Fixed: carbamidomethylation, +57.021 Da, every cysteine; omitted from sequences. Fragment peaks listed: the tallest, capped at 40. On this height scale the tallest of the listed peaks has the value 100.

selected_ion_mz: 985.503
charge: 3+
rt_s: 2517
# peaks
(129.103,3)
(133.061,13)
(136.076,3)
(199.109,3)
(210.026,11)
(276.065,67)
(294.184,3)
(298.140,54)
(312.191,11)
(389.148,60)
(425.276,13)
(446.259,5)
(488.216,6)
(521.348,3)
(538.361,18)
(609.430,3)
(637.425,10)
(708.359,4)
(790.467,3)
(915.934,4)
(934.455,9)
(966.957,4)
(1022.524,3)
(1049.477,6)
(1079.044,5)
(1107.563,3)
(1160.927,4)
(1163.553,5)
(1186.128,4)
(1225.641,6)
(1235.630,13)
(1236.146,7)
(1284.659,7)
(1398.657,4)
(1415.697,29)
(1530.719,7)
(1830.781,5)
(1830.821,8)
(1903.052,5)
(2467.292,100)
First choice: DCIVPTLLLVGGWDGPVIDMNKDALDK (0.90)
Chemical formula: C131H212N32O41S2
Share of listed intensity explained: 67%
Cleavages seen: 9 of 26
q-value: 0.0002
Species: Acanthamoeba castellanii
Residues whose order the peaks leave open: D1-C2, P5-V10, G11-W13, G15-I18, M20-D23, A24-K27
What each peak is:
129.10,y1-H2O
276.07,b2
312.19,int. PTL
389.15,b3
425.28,int. PTLL
446.26,y4
488.22,b4
538.36,int. PTLLL
637.43,int. PTLLLV
708.36,y13(2+)
915.93,y17(2+)
934.46,y8
1049.48,y9
1225.64,y23-NH3(2+)
1415.70,y13
1530.72,y14
2467.29,y23

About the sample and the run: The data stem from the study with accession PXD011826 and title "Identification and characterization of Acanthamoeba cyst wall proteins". Sample origin: Acanthamoeba castellanii str. Neff. Experimental condition: strain: Neff; material: purified mature cyst walls. The digest was prepared with trypsin.